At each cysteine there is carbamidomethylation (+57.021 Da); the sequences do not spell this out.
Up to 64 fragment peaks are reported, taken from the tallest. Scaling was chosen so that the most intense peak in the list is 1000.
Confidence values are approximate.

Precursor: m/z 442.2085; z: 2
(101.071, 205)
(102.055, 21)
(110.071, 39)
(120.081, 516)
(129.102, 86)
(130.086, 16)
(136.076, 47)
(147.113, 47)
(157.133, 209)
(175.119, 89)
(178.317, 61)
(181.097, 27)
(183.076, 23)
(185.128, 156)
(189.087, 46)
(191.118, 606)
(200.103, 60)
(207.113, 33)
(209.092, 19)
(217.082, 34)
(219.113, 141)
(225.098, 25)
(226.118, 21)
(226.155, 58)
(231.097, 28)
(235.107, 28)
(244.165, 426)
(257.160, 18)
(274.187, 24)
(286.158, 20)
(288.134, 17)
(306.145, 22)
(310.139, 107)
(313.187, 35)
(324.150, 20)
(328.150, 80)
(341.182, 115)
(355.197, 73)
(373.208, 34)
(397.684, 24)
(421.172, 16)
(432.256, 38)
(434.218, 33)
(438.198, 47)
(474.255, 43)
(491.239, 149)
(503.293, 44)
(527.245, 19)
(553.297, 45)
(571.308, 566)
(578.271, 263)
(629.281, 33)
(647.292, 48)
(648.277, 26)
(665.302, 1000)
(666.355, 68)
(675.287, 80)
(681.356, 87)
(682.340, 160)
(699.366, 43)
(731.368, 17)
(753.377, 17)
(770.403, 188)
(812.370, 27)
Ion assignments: y1 +R (175.119); y2 +V (274.187); y3 +C (434.218); y4 +G (491.239); y5 +S (578.271); y6 +S (665.302); y7 +F (812.370); b2 +AF (219.113); b3 +S (306.145); y2-NH3 (257.160); y6-H2O (647.292); y6-NH3 (648.277); y6-H2O^2 (324.150); y7-H2O^2 (397.684); b3-H2O (288.134); a2 (191.118); int FS-CO (207.113); int FS (235.107); immonium F (120.081)
Best hit: AFSSGCVR
Confidence in the match: 0.99
PTMs: only the fixed ones
Chemical formula: C36H58N12O12S
Monoisotopic mass: 882.4018 Da
Error: +0.7 ppm
Explained intensity: 46%
Bonds covered: 7 of 7
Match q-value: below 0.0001
Precursor neutral mass: 882.402 Da
Likely also present: IAQPTEPK, charge 2, m/z 442.25; its peaks: y1 (147.113); b2 (185.128); y2 (244.165); b3 (313.187); y3 (373.208); y4 (474.255); y5 (571.308); y6 (699.366); y7 (770.403)

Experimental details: Sample conditions: organism: Homo sapiens; method: Orbitrap Fusion Lumos, trypsin digest, EThcD. Protease for the digest: trypsin. Fragmentation was carried out by HCD.